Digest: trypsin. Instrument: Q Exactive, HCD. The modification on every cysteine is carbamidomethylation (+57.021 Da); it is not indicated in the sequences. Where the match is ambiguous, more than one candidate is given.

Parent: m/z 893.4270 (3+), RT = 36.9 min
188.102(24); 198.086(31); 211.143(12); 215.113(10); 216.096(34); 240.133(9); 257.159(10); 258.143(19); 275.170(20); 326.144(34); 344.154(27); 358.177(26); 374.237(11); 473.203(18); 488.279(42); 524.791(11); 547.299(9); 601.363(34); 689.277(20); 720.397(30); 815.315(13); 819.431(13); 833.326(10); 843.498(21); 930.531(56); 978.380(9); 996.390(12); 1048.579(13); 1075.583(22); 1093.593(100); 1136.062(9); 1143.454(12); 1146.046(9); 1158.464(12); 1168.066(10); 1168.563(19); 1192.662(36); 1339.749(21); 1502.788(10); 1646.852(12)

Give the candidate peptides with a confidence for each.
NTQPIM(ox)DTDGSYFVYSK(glut)LNVQK, probability 90%

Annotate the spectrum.
188.10 → a2
198.09 → b2-H2O
211.14 → PI internal
216.10 → b2
257.16 → y2-H2O
258.14 → y2-NH3
275.17 → y2
326.14 → b3-H2O
344.15 → b3
358.18 → PIM(ox) internal
374.24 → y3
488.28 → y4
547.30 → y8++
601.36 → y5
689.28 → PIM(ox)DTD internal
843.50 → y6
930.53 → y7
1075.58 → y8-H2O
1093.59 → y8
1136.06 → y19-CH4SO++
1158.46 → b11-H2O
1168.07 → y19++
1168.56 → y19++ M+1
1192.66 → y9
1339.75 → y10
1502.79 → y11
1646.85 → y13

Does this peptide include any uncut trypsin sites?
None.